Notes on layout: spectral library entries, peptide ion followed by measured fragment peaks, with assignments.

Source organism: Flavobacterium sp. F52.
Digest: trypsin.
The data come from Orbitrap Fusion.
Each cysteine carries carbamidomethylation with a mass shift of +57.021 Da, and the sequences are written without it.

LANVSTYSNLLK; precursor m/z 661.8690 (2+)
268.132 | 45
278.155 | 42
299.172 | 247 b3
353.219 | 52
370.245 | 108 a4
392.179 | 62
398.237 | 85 b4
460.250 | 54
463.256 | 57 y8^2
478.223 | 59
487.324 | 69 y4
535.216 | 46
553.282 | 43
560.802 | 39 y10-18^2
574.356 | 124 y5
584.629 | 40
586.322 | 57 b6
596.826 | 40
607.271 | 82
633.310 | 41
652.839 | 86
652.849 | 73
653.298 | 53
653.319 | 66
653.329 | 50
654.310 | 57
654.797 | 39
663.818 | 101
666.306 | 96
679.290 | 38
698.396 | 49
720.352 | 106
737.416 | 277 y6
833.441 | 83
836.431 | 40 b8
838.464 | 275 y7
889.472 | 49
925.496 | 999 y8
1024.566 | 102 y9
1138.605 | 118 y10
Chance of being right: 0.99

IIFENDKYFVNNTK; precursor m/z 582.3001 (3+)
249.123 | 44
295.615 | 30
329.113 | 25
345.176 | 25 y3-17
362.204 | 50 y3
476.247 | 71 y4
506.189 | 28 int(FEND)
514.226 | 26
539.257 | 27
551.708 | 26
558.256 | 25
560.568 | 32
570.625 | 28
571.948 | 25
574.278 | 30
575.317 | 63 y5
586.281 | 26
621.805 | 107 y10^2
638.366 | 32
655.783 | 32
663.346 | 34
671.860 | 47
677.317 | 71 y11-18^2
686.326 | 208 y11^2
687.344 | 51
704.370 | 25 y6-18
722.381 | 115 y6
734.825 | 28
742.346 | 43
742.840 | 44
750.854 | 40 y12-18^2
751.354 | 137 y12-17^2
751.842 | 27
759.863 | 999 y12^2
793.396 | 27
797.338 | 26
808.396 | 38
816.408 | 177 y13^2
885.449 | 52 y7
886.444 | 99
Chance of being right: 0.99